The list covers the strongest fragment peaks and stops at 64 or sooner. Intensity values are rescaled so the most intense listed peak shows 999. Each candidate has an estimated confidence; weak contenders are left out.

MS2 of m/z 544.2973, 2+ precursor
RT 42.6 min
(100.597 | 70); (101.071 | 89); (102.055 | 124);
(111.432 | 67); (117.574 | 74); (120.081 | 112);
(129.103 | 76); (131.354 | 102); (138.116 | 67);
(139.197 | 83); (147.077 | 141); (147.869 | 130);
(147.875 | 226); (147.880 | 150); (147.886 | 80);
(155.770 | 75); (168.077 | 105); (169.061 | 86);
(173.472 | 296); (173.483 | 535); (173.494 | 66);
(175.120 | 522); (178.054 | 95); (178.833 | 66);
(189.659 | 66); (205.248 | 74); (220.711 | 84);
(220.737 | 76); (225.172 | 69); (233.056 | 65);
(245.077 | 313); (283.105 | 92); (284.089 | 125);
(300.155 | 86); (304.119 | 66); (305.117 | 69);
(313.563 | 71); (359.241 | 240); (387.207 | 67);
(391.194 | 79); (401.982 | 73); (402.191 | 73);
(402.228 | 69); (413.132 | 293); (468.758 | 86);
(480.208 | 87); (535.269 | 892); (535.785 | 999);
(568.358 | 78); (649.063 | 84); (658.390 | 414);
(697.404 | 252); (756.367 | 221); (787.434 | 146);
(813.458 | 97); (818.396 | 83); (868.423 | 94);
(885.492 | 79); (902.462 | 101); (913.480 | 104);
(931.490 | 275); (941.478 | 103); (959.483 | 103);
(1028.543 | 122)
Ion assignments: 175.120 y1 +R | 391.194 y3 +SE | 818.396 y7 | 931.490 y8 +I | 568.358 b5 | 697.404 b6 +E | 913.480 b8 +SE | 535.785 parent-NH3^2 | 102.055 immonium E
Leading candidate: RIANLESER 98%
PTMs: none
Mass error: +1.7 ppm
Protein match: ATP synthase subunit b (atpF, Q72E00)
Residues: 81-89
Residues the ladder does not order: A3-L5, S7-E8

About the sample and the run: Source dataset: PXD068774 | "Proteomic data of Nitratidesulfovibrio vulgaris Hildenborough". Sample: Nitratidesulfovibrio vulgaris str. Hildenborough. Sample details: strain: Hildenborough DSM 644; material: whole cell pellet; treatment: no sulfamethoxazole; dose: 0 µM; medium: hydrogen, acetate, sulfate; time: day 31, late stationary phase; extract: tryptic digest of crude extract. Peptides were generated by digestion with trypsin. Data were collected with HCD fragmentation on Orbitrap Fusion.